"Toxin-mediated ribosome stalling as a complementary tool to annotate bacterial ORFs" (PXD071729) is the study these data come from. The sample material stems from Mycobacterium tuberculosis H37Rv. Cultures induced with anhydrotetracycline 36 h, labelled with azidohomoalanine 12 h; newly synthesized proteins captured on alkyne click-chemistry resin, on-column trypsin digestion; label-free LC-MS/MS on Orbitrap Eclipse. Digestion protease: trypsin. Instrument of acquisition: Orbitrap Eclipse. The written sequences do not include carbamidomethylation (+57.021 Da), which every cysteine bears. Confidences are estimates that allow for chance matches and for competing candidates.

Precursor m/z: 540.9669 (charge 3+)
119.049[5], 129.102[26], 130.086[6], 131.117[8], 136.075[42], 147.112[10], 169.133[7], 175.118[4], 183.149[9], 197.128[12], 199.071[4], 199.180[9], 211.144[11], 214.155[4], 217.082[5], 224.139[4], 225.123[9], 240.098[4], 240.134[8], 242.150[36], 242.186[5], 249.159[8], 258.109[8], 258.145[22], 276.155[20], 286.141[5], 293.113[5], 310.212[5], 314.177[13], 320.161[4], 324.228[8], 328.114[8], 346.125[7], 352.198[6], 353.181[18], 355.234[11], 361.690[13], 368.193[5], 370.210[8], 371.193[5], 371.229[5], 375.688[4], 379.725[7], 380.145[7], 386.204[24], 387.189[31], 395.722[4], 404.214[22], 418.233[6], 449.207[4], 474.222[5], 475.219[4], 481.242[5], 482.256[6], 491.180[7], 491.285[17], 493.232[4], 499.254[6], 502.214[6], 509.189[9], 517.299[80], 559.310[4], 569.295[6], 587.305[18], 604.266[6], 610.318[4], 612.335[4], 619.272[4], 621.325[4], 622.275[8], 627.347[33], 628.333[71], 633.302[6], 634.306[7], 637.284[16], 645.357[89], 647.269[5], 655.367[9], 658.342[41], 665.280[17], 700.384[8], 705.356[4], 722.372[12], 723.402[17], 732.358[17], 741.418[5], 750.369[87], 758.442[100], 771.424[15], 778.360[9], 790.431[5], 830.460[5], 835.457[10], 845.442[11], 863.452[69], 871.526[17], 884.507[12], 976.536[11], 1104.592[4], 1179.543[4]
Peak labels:
- y1, 147.112
- y2, 276.155
- y3, 404.214
- y4, 517.299
- y5, 645.357
- y6, 758.442
- y6(2+), 379.725
- y7, 871.526
- b2, 242.186
- b3, 371.229
- b5, 587.305
- b6, 750.369
- b6(2+), 375.688
- b7, 863.452
- b8, 976.536
- b9, 1104.592
- y1-18, 129.102
- y1-17, 130.086
- y2-18, 258.145
- y3-18, 386.204
- y3-17, 387.189
- y5-18, 627.347
- y5-17, 628.333
- y5-18(2+), 314.177
- y6-17, 741.418
- b5-18, 569.295
- b6-18, 732.358
- b7-18, 845.442
- a5, 559.310
- a6, 722.372
- a7, 835.457
- int. ES-18, 199.071
- int. LQ-28, 214.155
- int. ES, 217.082
- int. QE-18, 240.098
- int. LQ, 242.150
- int. QE, 258.109
- int. EY, 293.113
- int. ESE-18, 328.114
- int. ESE, 346.125
- int. LQE-18, 353.181
- int. LLQ, 355.234
- int. QLQ, 370.210
- int. LQE, 371.193
- int. SEY, 380.145
- int. KESE, 474.222
- int. SEYL, 493.232
- int. QLQE, 499.254
- int. ESEY, 509.189
- imm(Y), 136.075
Top candidate: IKESEYLLQLQEK
Match confidence: 99%
Molecular formula: C73H121N17O24
Theoretical neutral mass: 1619.8770 Da
Error: +1.1 ppm
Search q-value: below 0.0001
Protein: Small ribosomal subunit protein uS4 (rpsD, P9WH35)
Measured neutral mass: 1619.879 Da
Residues the ladder does not order: I1-K2, S4-E5
Probable second peptide in the scan: VPLLPVDEAK, 2+, precursor 540.82. Ions: b2 197.128, b3 310.212, y6 658.342, y7 771.424, y8 884.507